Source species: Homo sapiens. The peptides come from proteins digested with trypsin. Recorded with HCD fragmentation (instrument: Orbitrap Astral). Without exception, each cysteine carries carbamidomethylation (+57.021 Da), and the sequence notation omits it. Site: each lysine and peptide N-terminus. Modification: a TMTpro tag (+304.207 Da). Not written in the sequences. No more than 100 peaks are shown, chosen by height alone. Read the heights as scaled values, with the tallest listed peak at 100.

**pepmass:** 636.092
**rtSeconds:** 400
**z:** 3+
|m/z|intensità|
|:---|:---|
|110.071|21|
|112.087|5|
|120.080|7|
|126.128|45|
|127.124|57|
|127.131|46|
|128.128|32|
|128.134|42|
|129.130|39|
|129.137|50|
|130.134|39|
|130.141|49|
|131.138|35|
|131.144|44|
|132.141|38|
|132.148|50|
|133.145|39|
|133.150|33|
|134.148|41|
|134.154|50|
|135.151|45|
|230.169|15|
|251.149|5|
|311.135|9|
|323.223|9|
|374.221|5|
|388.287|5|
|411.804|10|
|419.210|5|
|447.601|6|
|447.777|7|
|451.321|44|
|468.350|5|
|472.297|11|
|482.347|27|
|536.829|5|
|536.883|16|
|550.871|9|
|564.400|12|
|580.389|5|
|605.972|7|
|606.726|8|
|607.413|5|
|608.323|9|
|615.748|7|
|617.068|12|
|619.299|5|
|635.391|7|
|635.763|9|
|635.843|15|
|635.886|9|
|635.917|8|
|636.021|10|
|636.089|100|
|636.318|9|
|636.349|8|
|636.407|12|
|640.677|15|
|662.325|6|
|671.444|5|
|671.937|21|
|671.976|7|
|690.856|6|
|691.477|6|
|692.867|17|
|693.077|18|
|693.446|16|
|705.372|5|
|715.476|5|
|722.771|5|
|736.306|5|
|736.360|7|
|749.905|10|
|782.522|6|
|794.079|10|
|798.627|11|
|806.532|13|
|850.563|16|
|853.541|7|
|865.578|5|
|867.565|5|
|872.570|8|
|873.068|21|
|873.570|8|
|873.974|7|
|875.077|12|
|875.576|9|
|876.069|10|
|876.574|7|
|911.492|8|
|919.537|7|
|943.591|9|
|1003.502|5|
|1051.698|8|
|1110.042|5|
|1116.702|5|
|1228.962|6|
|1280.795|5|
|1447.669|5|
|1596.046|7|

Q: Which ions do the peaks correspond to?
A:
| m/z | ion |
|---|---|
| 110.071 | immonium H |
| 126.128 | reporter ion |
| 127.124 | reporter ion |
| 127.131 | reporter ion |
| 128.128 | reporter ion |
| 128.134 | reporter ion |
| 129.130 | reporter ion |
| 129.137 | reporter ion |
| 130.134 | reporter ion |
| 130.141 | reporter ion |
| 131.138 | reporter ion |
| 131.144 | reporter ion |
| 132.141 | reporter ion |
| 132.148 | reporter ion |
| 133.145 | reporter ion |
| 133.150 | reporter ion |
| 134.148 | reporter ion |
| 134.154 | reporter ion |
| 135.151 | reporter ion |
| 451.321 | y_1 |
| 472.297 | y_5(2+) |
| 482.347 | b_3(2+) |
| 550.871 | b_4(2+) |
| 564.400 | y_2 |
| 607.413 | b_5(2+) |
| 636.089 | precursor(3+) |
| 671.937 | b_6(2+) |
| 693.446 | y_3 |
| 806.532 | y_4 |
| 943.591 | y_5 |

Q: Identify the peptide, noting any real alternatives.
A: {"KLIHLEIK": "99%"}

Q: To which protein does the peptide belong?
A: Dual specificity mitogen-activated protein kinase kinase 1 (MAP2K1, Q02750), residues 97 to 104; it is shared, with other genes numbering 1.

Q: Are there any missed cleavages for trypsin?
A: 1 in total, after K1.

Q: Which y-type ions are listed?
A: y1, y2, y3, y4 and y5.